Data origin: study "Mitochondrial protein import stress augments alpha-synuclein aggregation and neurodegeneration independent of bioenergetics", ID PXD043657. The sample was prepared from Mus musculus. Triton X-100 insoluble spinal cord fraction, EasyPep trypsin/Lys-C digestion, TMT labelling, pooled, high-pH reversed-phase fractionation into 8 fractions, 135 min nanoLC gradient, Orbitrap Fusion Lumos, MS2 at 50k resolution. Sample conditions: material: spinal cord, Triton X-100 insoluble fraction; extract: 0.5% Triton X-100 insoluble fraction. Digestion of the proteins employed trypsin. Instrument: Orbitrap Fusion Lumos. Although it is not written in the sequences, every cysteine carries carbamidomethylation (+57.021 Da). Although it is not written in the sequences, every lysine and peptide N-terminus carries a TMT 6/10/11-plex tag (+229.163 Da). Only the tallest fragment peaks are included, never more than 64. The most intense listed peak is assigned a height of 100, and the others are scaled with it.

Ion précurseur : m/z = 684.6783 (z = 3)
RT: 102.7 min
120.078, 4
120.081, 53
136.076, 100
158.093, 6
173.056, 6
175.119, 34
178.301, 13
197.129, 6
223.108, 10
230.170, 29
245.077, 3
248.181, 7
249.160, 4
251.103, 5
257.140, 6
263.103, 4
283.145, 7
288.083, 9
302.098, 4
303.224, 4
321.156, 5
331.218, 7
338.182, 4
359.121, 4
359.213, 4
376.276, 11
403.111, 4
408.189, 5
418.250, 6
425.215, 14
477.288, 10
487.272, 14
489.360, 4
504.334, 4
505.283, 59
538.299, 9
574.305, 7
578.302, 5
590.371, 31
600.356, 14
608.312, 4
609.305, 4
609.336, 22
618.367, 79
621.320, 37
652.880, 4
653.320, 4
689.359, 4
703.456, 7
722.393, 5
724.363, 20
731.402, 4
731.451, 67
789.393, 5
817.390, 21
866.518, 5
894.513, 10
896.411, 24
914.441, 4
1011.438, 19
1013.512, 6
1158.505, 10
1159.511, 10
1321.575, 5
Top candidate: TSSILYFDGDDAISYR, probability 0.99
Modified residues: only the fixed ones
Chemical formula: C89[13C]4H139N20[15N]O31
Theoretical neutral mass: 2051.0050 Da
Mass error: +3.9 ppm
Matched intensity: 80%
Cleavages seen: 14 of 15
Measured neutral mass: 2051.013 Da
Marked peaks: {"120.081": "imm F", "136.076": "imm Y", "158.093": "y1-NH3", "173.056": "int. DG", "175.119": "y1", "223.108": "int. SY-CO", "230.170": "cleaved tag", "251.103": "int. SY", "263.103": "int. FD", "288.083": "int. DGD", "302.098": "int. DDA", "303.224": "a1", "321.156": "y2-NH3", "331.218": "b1", "338.182": "y2", "359.121": "int. GDDA", "403.111": "int. DGDD", "408.189": "y3-NH3", "418.250": "b2", "425.215": "y3", "477.288": "a3", "487.272": "b3-H2O", "505.283": "b3", "538.299": "y4", "590.371": "a4", "600.356": "b4-H2O", "609.336": "y5", "618.367": "b4", "703.456": "a5", "724.363": "y6", "731.451": "b5", "866.518": "a6", "894.513": "b6", "896.411": "y8", "1011.438": "y9", "1158.505": "y10", "1159.511": "y10+i", "1321.575": "y11"}